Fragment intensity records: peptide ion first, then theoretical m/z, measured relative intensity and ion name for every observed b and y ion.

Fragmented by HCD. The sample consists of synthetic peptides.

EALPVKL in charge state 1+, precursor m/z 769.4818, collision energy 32
m/z 201.087 rel 18 label b2
m/z 260.197 rel 72 label y2
m/z 314.171 rel 13 label b3
m/z 359.265 rel 6 label y3
m/z 411.224 rel 10 label b4
m/z 456.318 rel 100 label y4
m/z 510.292 rel 6 label b5
m/z 569.402 rel 11 label y5
m/z 638.387 rel 2 label b6

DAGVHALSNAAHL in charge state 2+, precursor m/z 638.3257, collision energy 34
m/z 132.102 rel 3 label y1
m/z 187.071 rel 13 label b2
m/z 244.093 rel 45 label b3
m/z 269.161 rel 100 label y2
m/z 340.198 rel 12 label y3
m/z 343.161 rel 7 label b4
m/z 411.235 rel 4 label y4
m/z 433.212 rel 3 label b9++
m/z 467.249 rel 39 label y9++
m/z 468.730 rel 4 label b10++
m/z 480.220 rel 30 label b5
m/z 516.783 rel 3 label y10++
m/z 525.278 rel 5 label y5
m/z 545.294 rel 4 label y11++
m/z 551.257 rel 29 label b6
m/z 572.778 rel 9 label b12++
m/z 580.812 rel 7 label y12++
m/z 612.310 rel 17 label y6
m/z 664.341 rel 17 label b7
m/z 725.394 rel 18 label y7
m/z 751.373 rel 6 label b8
m/z 796.431 rel 25 label y8
m/z 865.416 rel 11 label b9
m/z 933.490 rel 21 label y9
m/z 936.453 rel 28 label b10
m/z 1007.490 rel 34 label b11

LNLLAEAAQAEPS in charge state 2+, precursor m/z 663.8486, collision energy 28
m/z 106.050 rel 3 label y1
m/z 203.103 rel 100 label y2
m/z 228.134 rel 9 label b2
m/z 332.145 rel 2 label y3
m/z 341.218 rel 11 label b3
m/z 454.302 rel 3 label b4
m/z 525.340 rel 3 label b5
m/z 654.382 rel 4 label b6
m/z 725.419 rel 4 label b7
m/z 796.456 rel 4 label b8
m/z 924.515 rel 4 label b9
m/z 995.552 rel 7 label b10
m/z 1124.595 rel 4 label b11
m/z 1213.606 rel 2 label y12

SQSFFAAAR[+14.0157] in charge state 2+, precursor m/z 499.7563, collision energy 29
m/z 189.135 rel 7 label y1
m/z 216.098 rel 53 label b2
m/z 260.172 rel 3 label y2
m/z 303.130 rel 16 label b3
m/z 331.209 rel 11 label y3
m/z 402.246 rel 29 label y4
m/z 549.314 rel 74 label y5
m/z 696.383 rel 35 label y6
m/z 783.415 rel 100 label y7

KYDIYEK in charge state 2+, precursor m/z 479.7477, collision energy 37
m/z 147.113 rel 93 label y1
m/z 276.155 rel 67 label y2
m/z 292.166 rel 12 label b2
m/z 407.193 rel 23 label b3
m/z 439.219 rel 100 label y3
m/z 520.277 rel 19 label b4
m/z 552.303 rel 44 label y4
m/z 667.330 rel 47 label y5
m/z 683.340 rel 7 label b5
m/z 812.383 rel 7 label b6
m/z 830.393 rel 63 label y6

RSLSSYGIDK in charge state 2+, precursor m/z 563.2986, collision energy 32
m/z 147.113 rel 55 label y1
m/z 262.140 rel 100 label y2
m/z 347.680 rel 2 label b6++
m/z 357.224 rel 3 label b3
m/z 375.224 rel 8 label y3
m/z 376.190 rel 7 label b7++
m/z 432.245 rel 17 label y4
m/z 444.257 rel 5 label b4
m/z 531.289 rel 21 label b5
m/z 595.309 rel 5 label y5
m/z 682.341 rel 3 label y6
m/z 694.352 rel 18 label b6
m/z 751.373 rel 77 label b7
m/z 769.373 rel 3 label y7
m/z 864.457 rel 47 label b8
m/z 882.457 rel 2 label y8
m/z 969.489 rel 5 label y9
m/z 979.484 rel 56 label b9

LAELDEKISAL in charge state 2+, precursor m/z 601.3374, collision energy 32
m/z 132.102 rel 35 label y1
m/z 185.128 rel 100 label b2
m/z 203.139 rel 16 label y2
m/z 290.171 rel 5 label y3
m/z 314.171 rel 48 label b3
m/z 427.255 rel 6 label b4
m/z 531.350 rel 19 label y5
m/z 542.282 rel 5 label b5
m/z 660.393 rel 20 label y6
m/z 671.325 rel 4 label b6
m/z 775.420 rel 43 label y7
m/z 799.420 rel 14 label b7
m/z 888.504 rel 27 label y8
m/z 912.504 rel 10 label b8
m/z 999.536 rel 15 label b9
m/z 1017.546 rel 26 label y9
m/z 1088.583 rel 15 label y10

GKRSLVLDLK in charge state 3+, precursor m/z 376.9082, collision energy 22
m/z 147.113 rel 13 label y1
m/z 244.658 rel 2 label y4++
m/z 260.197 rel 69 label y2
m/z 271.674 rel 5 label b5++
m/z 294.192 rel 2 label y5++
m/z 321.208 rel 18 label b6++
m/z 375.224 rel 8 label y3
m/z 377.750 rel 9 label b7++
m/z 429.257 rel 2 label b4
m/z 435.264 rel 100 label b8++
m/z 472.300 rel 4 label y8++
m/z 488.308 rel 24 label y4
m/z 491.806 rel 4 label b9++
m/z 542.341 rel 8 label b5
m/z 587.376 rel 9 label y5
m/z 641.409 rel 7 label b6
m/z 754.493 rel 1 label b7
m/z 869.520 rel 3 label b8

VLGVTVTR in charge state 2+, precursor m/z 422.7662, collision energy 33
m/z 175.119 rel 12 label y1
m/z 213.160 rel 11 label b2
m/z 270.181 rel 8 label b3
m/z 276.167 rel 2 label y2
m/z 375.235 rel 4 label y3
m/z 476.283 rel 21 label y4
m/z 575.351 rel 6 label y5
m/z 632.373 rel 100 label y6
m/z 745.457 rel 18 label y7

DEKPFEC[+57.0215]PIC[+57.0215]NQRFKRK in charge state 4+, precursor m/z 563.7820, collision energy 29
m/z 147.113 rel 4 label y1
m/z 245.077 rel 5 label b2
m/z 373.172 rel 1 label b3
m/z 373.671 rel 4 label b6++
m/z 449.587 rel 20 label y10+++
m/z 453.687 rel 2 label b7++
m/z 488.794 rel 2 label y7++
m/z 502.931 rel 4 label y11+++
m/z 568.809 rel 24 label y8++
m/z 617.293 rel 5 label b5
m/z 625.351 rel 12 label y9++
m/z 627.319 rel 7 label y14+++
m/z 670.017 rel 7 label y15+++
m/z 673.877 rel 100 label y10++
m/z 746.336 rel 13 label b6
m/z 753.893 rel 12 label y11++
m/z 818.414 rel 2 label y12++
m/z 906.366 rel 4 label b7

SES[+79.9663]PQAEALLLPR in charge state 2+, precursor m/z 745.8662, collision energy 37
m/z 175.119 rel 22 label y1
m/z 272.172 rel 59 label y2
m/z 384.080 rel 6 label b3
m/z 385.256 rel 45 label y3
m/z 498.340 rel 29 label y4
m/z 554.330 rel 20 label y10++
m/z 611.424 rel 28 label y5
m/z 682.461 rel 49 label y6
m/z 811.504 rel 52 label y7
m/z 882.541 rel 100 label y8
m/z 1010.599 rel 38 label y9
m/z 1107.652 rel 50 label y10

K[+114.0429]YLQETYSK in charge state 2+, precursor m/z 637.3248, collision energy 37
m/z 147.113 rel 38 label y1
m/z 234.145 rel 97 label y2
m/z 397.208 rel 49 label y3
m/z 406.208 rel 15 label b2
m/z 498.256 rel 62 label y4
m/z 519.293 rel 30 label b3
m/z 627.298 rel 47 label y5
m/z 755.357 rel 38 label y6
m/z 776.394 rel 7 label b5
m/z 868.441 rel 100 label y7
m/z 1031.504 rel 48 label y8